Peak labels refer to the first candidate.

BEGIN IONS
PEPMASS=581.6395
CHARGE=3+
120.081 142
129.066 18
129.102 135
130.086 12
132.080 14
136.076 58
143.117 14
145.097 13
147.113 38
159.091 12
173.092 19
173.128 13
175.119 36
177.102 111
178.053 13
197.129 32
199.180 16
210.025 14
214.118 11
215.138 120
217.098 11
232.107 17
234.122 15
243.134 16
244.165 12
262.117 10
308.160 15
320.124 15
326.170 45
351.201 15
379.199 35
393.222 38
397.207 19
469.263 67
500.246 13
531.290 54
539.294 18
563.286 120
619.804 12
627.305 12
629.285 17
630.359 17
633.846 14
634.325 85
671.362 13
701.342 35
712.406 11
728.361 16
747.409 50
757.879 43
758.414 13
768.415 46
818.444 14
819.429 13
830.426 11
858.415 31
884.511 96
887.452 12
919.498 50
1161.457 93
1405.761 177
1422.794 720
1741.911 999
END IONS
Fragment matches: y1 at 175.119; b4 at 500.246; y4 at 531.290; b5 at 629.285; y5 at 630.359; b6 at 728.361; y6 at 758.414; y7 at 887.452
Best match: DRLDEVKEQVAE(cam)VR
P(correct): 0.40
Not ruled out: none close
Measured neutral mass: 1741.897 Da

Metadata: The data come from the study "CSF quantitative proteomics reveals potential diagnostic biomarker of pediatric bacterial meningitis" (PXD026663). The sample was obtained from Homo sapiens. Sample details: material: cerebrospinal fluid. Digested with trypsin. MS/MS acquired on Q Exactive. Multiply charged fragments may be listed at their singly charged m/z, since the data were charge-deconvoluted.